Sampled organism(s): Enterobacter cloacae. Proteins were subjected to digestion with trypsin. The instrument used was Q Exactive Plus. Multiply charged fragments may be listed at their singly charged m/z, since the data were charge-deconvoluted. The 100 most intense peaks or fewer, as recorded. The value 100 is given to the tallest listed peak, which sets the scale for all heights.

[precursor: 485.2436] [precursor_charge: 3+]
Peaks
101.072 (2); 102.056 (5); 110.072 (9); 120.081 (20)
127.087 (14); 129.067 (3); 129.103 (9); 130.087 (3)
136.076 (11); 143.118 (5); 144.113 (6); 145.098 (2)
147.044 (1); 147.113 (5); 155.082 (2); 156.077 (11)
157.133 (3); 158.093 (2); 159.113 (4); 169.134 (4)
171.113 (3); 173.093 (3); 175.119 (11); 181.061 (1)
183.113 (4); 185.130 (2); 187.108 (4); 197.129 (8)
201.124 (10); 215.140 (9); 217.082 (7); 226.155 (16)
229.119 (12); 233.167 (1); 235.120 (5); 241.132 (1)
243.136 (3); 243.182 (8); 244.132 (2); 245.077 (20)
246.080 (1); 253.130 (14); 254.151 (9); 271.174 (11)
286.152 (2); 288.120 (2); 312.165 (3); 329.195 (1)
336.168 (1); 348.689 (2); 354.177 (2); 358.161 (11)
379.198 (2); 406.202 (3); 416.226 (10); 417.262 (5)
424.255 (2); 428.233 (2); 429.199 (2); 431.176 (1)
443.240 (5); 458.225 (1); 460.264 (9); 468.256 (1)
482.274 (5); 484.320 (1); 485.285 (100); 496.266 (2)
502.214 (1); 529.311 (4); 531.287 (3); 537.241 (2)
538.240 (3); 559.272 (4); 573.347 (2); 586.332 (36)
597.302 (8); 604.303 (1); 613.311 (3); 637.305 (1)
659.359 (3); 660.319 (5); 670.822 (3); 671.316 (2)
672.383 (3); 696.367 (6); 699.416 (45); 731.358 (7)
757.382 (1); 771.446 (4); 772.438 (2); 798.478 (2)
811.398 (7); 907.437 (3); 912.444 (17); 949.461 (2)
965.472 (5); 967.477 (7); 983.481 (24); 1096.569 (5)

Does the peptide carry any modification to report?
Modifications to report: none.

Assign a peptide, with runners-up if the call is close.
IDEIATDVDKTPH (confidence 0.99)

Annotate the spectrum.
102.056: imm. E, 110.072: imm. H, 156.077: y1, 201.124: a2, 229.119: b2, 235.120: y2-H2O, 253.130: y2, 288.120: ATD internal, 336.168: y3-H2O, 348.689: y6²⁺, 354.177: y3, 358.161: b3, 406.202: y7²⁺, 429.199: DEIA internal, 431.176: TDVD internal, 458.225: DVDK internal, 482.274: y4, 597.302: y5, 604.303: y11-H2O²⁺, 613.311: y11²⁺, 670.822: y12²⁺, 696.367: y6, 811.398: y7, 912.444: y8, 965.472: y9-H2O, 983.481: y9, 1096.569: y10

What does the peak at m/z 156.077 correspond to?
What appears at m/z 156.077 is y1, namely the last residue (H), charge 1+.

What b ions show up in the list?
b2 and b3.

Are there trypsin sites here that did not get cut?
Missed cleavages: 1; C-terminal to K10.